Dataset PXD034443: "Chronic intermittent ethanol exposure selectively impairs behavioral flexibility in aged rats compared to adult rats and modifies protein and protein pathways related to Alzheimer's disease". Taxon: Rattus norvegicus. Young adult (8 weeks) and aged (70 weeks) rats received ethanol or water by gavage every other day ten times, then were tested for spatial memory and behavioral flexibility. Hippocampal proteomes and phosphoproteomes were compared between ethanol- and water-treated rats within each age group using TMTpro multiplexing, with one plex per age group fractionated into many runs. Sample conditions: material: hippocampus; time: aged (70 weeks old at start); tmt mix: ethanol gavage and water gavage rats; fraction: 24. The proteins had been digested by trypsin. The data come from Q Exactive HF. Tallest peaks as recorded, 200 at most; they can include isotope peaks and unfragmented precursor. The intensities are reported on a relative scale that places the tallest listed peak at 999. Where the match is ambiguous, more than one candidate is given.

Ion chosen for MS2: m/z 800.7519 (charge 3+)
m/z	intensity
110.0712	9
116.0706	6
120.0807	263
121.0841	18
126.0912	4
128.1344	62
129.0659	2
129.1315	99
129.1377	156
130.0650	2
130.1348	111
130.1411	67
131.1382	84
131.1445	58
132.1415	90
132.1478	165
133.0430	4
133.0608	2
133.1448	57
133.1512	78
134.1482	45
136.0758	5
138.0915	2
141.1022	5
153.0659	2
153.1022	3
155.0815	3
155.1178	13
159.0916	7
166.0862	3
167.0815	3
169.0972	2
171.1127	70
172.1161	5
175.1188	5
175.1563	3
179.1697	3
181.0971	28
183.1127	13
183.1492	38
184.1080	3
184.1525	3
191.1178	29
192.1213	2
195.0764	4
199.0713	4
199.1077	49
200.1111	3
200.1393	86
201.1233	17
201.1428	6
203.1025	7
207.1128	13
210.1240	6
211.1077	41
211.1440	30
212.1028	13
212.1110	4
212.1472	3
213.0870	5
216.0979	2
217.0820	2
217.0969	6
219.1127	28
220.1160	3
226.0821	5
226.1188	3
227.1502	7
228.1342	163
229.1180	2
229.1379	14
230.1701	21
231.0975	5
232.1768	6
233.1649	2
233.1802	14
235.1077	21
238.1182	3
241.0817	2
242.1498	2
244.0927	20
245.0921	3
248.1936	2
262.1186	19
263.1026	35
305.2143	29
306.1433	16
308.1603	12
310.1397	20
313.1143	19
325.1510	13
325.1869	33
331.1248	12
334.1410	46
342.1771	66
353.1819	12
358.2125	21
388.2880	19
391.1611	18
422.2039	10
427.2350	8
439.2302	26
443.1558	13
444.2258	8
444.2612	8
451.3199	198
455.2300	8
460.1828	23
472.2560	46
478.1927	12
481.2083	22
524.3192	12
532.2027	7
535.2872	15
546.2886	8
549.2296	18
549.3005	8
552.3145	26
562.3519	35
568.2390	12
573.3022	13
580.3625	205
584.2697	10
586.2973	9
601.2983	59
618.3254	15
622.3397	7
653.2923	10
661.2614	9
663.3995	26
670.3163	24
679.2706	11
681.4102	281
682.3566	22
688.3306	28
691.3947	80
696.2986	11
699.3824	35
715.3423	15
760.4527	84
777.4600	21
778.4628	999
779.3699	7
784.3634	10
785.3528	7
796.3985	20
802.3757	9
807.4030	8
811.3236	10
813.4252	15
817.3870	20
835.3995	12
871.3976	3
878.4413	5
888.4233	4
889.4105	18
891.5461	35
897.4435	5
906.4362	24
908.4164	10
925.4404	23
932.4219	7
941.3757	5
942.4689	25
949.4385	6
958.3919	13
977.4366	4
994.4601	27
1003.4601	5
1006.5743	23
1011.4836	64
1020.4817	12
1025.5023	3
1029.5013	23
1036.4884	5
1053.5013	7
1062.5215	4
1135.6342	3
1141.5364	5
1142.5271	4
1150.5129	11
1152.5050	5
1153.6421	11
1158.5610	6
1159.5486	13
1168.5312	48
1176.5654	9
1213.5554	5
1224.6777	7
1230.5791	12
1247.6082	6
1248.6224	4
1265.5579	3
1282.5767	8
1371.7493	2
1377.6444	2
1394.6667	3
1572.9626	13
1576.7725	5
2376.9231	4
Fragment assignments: {"120.0807": "F immonium", "121.0841": "F immonium isotope", "128.1344": "tag reporter", "129.1315": "tag reporter", "129.1377": "tag reporter", "130.1348": "tag reporter", "130.1411": "tag reporter", "131.1382": "tag reporter", "131.1445": "tag reporter", "132.1415": "tag reporter", "132.1478": "tag reporter", "133.1448": "tag reporter", "133.1512": "tag reporter", "134.1482": "tag reporter", "171.1127": "int PT-CO", "172.1161": "int PT-CO isotope", "181.0971": "int PT-H2O", "183.1492": "int PI-CO", "184.1080": "int NP-CO", "184.1525": "int PI-CO isotope", "191.1178": "int FA-CO", "192.1213": "int FA-CO isotope", "199.0713": "int ES-H2O", "199.1077": "int PT", "200.1111": "int PT isotope", "200.1393": "a2", "201.1233": "int DI-CO", "201.1428": "a2 isotope", "203.1025": "int TE-CO", "207.1128": "int SF-CO", "210.1240": "b2-H2O", "211.1077": "b2-NH3", "211.1440": "int PI", "212.1028": "int NP", "212.1110": "b2-NH3 isotope", "212.1472": "int PI isotope", "213.0870": "int TE-H2O", "216.0979": "int NE-CO", "217.0820": "int ES", "217.0969": "int SF-H2O", "219.1127": "int FA", "220.1160": "int FA isotope", "226.0821": "int NE-H2O", "228.1342": "b2", "229.1180": "int DI", "229.1379": "b2 isotope", "231.0975": "int TE", "235.1077": "int SF", "244.0927": "int NE", "262.1186": "int FN", "263.1026": "int FD", "305.2143": "whole tag", "306.1433": "int SFA", "313.1143": "int NES-H2O", "325.1510": "b3-NH3", "325.1869": "int LNP", "331.1248": "int NES", "334.1410": "int AFD", "342.1771": "b3", "358.2125": "int PIF", "391.1611": "int FNE", "422.2039": "b4-NH3", "439.2302": "b4", "451.3199": "y1", "472.2560": "int NPIF", "478.1927": "int FNES", "481.2083": "int FAFD", "524.3192": "a5", "535.2872": "b5-NH3", "552.3145": "b5", "562.3519": "y2-H2O", "580.3625": "y2", "601.2983": "int PIFNE", "663.3995": "y3-H2O", "681.4102": "y3", "682.3566": "b6-NH3", "688.3306": "int PIFNES", "699.3824": "b6", "760.4527": "y4-H2O", "778.4628": "y4", "796.3985": "b7-NH3", "813.4252": "b7", "891.5461": "y5", "925.4404": "b8-NH3", "942.4689": "b8", "1006.5743": "y6", "1011.4836": "b9-H2O", "1029.5013": "b9", "1135.6342": "y7-H2O", "1153.6421": "y7", "1158.5610": "b10-H2O", "1159.5486": "b10-NH3", "1176.5654": "b10", "1224.6777": "y8", "1230.5791": "b11-NH3", "1247.6082": "b11", "1248.6224": "b11 isotope", "1371.7493": "y9", "1377.6444": "b12-NH3", "1394.6667": "b12"}
Top candidate: NLNPIFNESFAFDIPTEK(tmtpro)
Probability: 99%
PTMs: a TMTpro tag on K18
Precursor mass error: +0.2 ppm
Intensity explained: 84%
Backbone bonds with an ion: 16 of 17
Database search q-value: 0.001
Source protein: Synaptotagmin-7 (Syt7, Q62747)
Residues: 328-345